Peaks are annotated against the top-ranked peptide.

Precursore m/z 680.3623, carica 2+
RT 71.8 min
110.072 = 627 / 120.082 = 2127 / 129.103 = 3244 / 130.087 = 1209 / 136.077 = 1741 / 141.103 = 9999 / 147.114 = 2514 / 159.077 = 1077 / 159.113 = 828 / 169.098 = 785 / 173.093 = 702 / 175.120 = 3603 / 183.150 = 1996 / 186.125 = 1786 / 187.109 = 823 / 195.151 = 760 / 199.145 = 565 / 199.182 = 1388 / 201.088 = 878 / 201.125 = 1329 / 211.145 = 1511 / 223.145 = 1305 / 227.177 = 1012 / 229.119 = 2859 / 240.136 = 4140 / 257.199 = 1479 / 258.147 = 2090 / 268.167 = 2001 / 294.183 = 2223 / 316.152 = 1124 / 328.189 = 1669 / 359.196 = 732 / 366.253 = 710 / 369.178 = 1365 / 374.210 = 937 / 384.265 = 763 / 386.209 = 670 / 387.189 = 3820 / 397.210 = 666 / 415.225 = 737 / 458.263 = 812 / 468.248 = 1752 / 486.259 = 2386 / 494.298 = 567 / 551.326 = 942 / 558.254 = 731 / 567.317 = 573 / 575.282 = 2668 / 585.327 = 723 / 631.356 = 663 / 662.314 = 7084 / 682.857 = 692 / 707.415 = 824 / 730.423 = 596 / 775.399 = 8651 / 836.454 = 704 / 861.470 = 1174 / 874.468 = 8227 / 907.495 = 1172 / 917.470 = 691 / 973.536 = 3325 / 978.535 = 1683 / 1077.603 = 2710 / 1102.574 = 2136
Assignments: y1 175.120 | y5 575.282 | y6 662.314 | y7 775.399 | y8 874.468 | y9 973.536 | y10 1102.574 | b2 159.077 | b3 258.147 | b4 387.189 | b5 486.259 | b6 585.327 | y5-NH3 558.254 | b3-H2O 240.136 | b4-H2O 369.178 | b5-H2O 468.248 | b6-H2O 567.317 | a4 359.196 | a5 458.263 | int. SV-CO 159.113 | int. SV-H2O 169.098 | int. SV 187.109 | int. VV 199.145 | int. IS 201.125 | int. VE 229.119 | int. SVE 316.152 | int. VEV 328.189
ID: ASVEVVISPTSDR, probability 99%
PTMs: none | Bonds covered: 8 of 12 | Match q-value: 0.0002 | Species: Candida albicans | Order not fixed by the main ion series: A1-S2, P9-D12

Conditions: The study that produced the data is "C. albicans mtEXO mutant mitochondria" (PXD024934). The sample was taken from Candida albicans. Sample details: material: isolated mitochondria; extract: FASP trypsin digest. Proteins were cut into peptides with trypsin. Data were collected with HCD fragmentation on LTQ Orbitrap Elite.